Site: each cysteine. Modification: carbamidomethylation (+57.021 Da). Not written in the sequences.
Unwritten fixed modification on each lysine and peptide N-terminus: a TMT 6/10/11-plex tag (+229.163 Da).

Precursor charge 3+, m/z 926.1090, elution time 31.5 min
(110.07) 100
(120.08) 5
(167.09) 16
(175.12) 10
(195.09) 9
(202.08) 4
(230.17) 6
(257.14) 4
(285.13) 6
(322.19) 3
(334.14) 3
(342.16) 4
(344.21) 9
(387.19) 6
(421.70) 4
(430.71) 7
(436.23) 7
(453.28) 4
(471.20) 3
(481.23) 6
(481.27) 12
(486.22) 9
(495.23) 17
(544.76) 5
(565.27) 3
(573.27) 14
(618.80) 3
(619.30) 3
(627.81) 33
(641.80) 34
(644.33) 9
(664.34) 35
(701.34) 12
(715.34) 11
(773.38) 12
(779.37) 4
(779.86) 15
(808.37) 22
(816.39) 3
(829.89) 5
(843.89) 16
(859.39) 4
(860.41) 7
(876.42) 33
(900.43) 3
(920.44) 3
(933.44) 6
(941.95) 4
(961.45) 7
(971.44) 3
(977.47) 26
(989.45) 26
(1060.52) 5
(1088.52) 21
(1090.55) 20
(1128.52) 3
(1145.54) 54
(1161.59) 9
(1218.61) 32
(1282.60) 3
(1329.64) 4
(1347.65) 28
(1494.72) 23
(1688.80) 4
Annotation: 110.07 -> immonium H, 120.08 -> immonium F, 167.09 -> int(GH-CO), 175.12 -> y1, 195.09 -> int(GH), 230.17 -> intact tag, 257.14 -> int(HF-CO), 285.13 -> int(HF), 322.19 -> y2, 334.14 -> int(FEG), 342.16 -> int(GHF), 344.21 -> b1, 387.19 -> b4^2, 421.70 -> b5-H2O^2, 430.71 -> b5^2, 436.23 -> y3, 453.28 -> a2, 471.20 -> int(GHFE), 481.27 -> b2, 486.22 -> b6-H2O^2, 495.23 -> b6^2, 544.76 -> b7^2, 565.27 -> y4, 573.27 -> b8^2, 641.80 -> b9^2, 644.33 -> b3, 664.34 -> y5, 715.34 -> b10^2, 773.38 -> b4, 779.37 -> y6, 779.86 -> b11^2, 808.37 -> b12^2, 816.39 -> y14^2, 843.89 -> b13^2, 859.39 -> y7-NH3, 860.41 -> b5, 876.42 -> y7, 900.43 -> b14^2, 920.44 -> prec-NH3^3, 941.95 -> b15-H2O^2, 961.45 -> a6, 971.44 -> b6-H2O, 977.47 -> y8, 989.45 -> b6, 1060.52 -> a7, 1088.52 -> b7, 1090.55 -> y9, 1128.52 -> b8-NH3, 1145.54 -> b8, 1161.59 -> y10, 1218.61 -> y11, 1282.60 -> b9, 1329.64 -> y12-H2O, 1347.65 -> y12, 1494.72 -> y13, 1688.80 -> y15
Rank 1: NHYESEVGHFEGAITPDVENFR [confident, 99%]
PTMs: only the fixed ones | Monoisotopic mass: 2775.3092 Da | Mass error: -1.4 ppm | Explained intensity: 91% | Bond coverage: 21 of 21 | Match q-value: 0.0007 | Measured neutral mass: 2775.305 Da

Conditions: The sample is from Chryseobacterium sp. P567. The sample: strain: WX1; material: cells; time: 24 h; medium: doxycycline degradation medium. Peptides were generated by digestion with trypsin. These are HCD spectra acquired on Orbitrap Exploris 480.